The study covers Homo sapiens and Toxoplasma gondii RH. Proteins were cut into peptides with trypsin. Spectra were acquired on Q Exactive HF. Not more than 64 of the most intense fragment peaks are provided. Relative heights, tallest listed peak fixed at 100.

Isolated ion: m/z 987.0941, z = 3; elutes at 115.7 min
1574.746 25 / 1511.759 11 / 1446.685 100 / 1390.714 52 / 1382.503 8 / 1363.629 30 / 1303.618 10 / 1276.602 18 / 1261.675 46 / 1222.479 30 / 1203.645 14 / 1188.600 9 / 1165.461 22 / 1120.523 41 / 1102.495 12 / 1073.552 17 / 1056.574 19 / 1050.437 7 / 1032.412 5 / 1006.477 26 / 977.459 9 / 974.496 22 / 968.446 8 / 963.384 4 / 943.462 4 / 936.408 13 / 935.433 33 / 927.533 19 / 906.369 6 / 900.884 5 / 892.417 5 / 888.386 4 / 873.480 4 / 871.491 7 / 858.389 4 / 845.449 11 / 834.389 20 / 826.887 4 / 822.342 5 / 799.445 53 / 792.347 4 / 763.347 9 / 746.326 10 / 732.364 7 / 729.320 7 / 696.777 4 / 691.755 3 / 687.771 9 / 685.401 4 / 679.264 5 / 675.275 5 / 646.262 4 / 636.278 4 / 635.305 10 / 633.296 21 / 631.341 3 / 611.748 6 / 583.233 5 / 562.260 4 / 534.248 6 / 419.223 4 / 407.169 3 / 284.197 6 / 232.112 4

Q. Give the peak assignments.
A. y4 = 419.223 | y5 = 534.248 | y6 = 635.305 | y7 = 763.347 | y8 = 834.389 | y9 = 935.433 | y10 = 1006.477 | y11 = 1120.523 | y13 = 1276.602 | y14 = 1363.629 | b3 = 407.169 | b5 = 675.275 | b6 = 822.342 | b8 = 1050.437 | b9 = 1165.461 | b9(2+) = 583.233 | b10 = 1222.479 | b10(2+) = 611.748 | b11 = 1382.503 | b11(2+) = 691.755 | y7-17 = 746.326 | y11-18 = 1102.495 | b8-18 = 1032.412 | a2 = 232.112

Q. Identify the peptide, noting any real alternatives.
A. C(cam)VFMHFNNDGC(cam)TLSGVNATAQTDANSK
Confidence in the match: probable
Not ruled out: none

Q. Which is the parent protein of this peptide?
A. Microneme protein MIC17A (TGVEG_200250, V4Z8E3, Toxoplasma gondii), residues 319 to 345 (shared; other genes: 1).